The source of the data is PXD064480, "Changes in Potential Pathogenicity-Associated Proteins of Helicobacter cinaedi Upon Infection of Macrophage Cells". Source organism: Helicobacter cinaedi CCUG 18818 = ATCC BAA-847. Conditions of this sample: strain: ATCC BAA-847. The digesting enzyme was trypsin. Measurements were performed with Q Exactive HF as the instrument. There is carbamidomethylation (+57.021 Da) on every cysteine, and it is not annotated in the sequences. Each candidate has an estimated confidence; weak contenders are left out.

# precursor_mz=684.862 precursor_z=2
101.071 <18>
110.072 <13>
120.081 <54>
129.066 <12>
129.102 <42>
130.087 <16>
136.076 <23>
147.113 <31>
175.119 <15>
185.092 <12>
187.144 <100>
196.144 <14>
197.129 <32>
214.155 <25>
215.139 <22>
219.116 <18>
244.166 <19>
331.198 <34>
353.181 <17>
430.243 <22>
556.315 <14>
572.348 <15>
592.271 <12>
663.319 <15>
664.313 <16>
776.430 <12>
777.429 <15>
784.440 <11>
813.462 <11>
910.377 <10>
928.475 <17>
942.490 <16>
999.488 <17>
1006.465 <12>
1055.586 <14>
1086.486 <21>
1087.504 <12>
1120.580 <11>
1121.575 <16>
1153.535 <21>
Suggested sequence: QIQADASVFYVK
Match confidence: 0.90
Modifications: none | Calculated monoisotopic mass: 1367.7085 Da | Share of listed intensity explained: 32% | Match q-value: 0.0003 | Neutral mass: 1367.709 Da
Annotated peaks:
101.07  a(1)
120.08  immonium F
129.10  y(1)-H2O
130.09  y(1)-NH3
136.08  immonium Y
147.11  y(1)
214.16  a(2)
353.18  b(3)-NH3
556.32  y(4)
813.46  y(7)
928.48  y(8)